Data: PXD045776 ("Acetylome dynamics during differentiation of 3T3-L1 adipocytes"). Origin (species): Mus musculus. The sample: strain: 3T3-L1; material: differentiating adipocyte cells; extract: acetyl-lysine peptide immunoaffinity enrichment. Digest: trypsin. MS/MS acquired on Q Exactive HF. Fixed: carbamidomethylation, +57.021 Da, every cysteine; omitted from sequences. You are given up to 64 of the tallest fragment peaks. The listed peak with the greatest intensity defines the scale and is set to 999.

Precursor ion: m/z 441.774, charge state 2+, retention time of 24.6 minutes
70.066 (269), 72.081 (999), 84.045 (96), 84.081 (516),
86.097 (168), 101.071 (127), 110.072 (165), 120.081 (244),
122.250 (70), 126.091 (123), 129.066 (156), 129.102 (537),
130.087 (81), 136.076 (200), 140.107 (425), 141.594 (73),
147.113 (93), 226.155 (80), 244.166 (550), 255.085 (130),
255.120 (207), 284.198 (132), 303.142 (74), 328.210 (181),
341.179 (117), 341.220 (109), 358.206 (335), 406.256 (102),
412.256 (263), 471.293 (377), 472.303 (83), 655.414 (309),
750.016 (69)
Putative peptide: AGVK(prop)INPK (high)
Chemical formula: C40H71N11O11
Intensity explained: 74%
Cleavages seen: 7 of 7
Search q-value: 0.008
Taxon: Mus musculus
Order not shown by the fragments: none
Fragment assignments: 72.08 [Imm-V], 244.17 [y2], 129.10 [y1-H2O], 84.08 [Imm-K-NH3], 471.29 [y4], 358.21 [y3], 655.41 [y5], 70.07 [Imm-P], 412.26 [b4], 328.21 [y5++], 86.10 [Imm-L/I], 129.07 [b2], 284.20 [int(VK(prop))], 101.07 [a2], 341.18 [y3-NH3], 341.22 [int(GVK(prop))], 406.26 [y7++], 147.11 [y1], 130.09 [y1-NH3], 226.16 [y2-H2O]